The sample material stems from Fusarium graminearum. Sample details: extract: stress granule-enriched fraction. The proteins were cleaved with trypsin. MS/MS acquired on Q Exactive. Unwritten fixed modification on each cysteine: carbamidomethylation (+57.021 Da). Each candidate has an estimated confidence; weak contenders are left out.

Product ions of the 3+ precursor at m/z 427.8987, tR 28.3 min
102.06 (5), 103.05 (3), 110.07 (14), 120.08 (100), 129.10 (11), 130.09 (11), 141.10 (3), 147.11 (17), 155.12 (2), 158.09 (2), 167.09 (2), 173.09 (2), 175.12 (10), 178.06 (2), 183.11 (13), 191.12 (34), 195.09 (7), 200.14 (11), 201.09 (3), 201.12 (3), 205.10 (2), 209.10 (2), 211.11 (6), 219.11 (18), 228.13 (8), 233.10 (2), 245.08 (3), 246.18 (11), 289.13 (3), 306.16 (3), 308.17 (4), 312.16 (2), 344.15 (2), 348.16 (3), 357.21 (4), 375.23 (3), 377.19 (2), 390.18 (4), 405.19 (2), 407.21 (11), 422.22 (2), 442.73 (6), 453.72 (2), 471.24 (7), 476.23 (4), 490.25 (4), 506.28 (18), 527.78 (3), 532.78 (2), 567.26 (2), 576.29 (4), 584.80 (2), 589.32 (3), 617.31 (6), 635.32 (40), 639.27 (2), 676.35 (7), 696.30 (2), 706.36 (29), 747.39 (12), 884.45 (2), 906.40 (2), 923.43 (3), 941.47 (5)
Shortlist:
#1 LNIGHASVDEVK, 0.99
Elemental formula: C55H92N16O19 | Matched intensity: 32% | Protein: Alpha/beta hydrolase fold-3 domain-containing protein (FUG_LOCUS114711, A0A2H3G5E6) | Residues: 258-269 | Species: Gibberella zeae | Observed mass: 1280.674 Da | Residues whose order the peaks leave open: none
Fragment assignments:
immonium E 102.06
immonium H 110.07
y1-H2O 129.10
y1-NH3 130.09
y1 147.11
a2 200.14
b2-NH3 211.11
b2 228.13
y2 246.18
internal IGH 308.17
internal VDE 344.15
y3-H2O 357.21
y3 375.23
internal NIGH 422.22
y8^2 442.73
y9^2 471.24
y4 490.25
y10^2 527.78
y11-NH3^2 576.29
y11^2 584.80
y5 589.32
y6 676.35
y7 747.39
y8 884.45
y9 941.47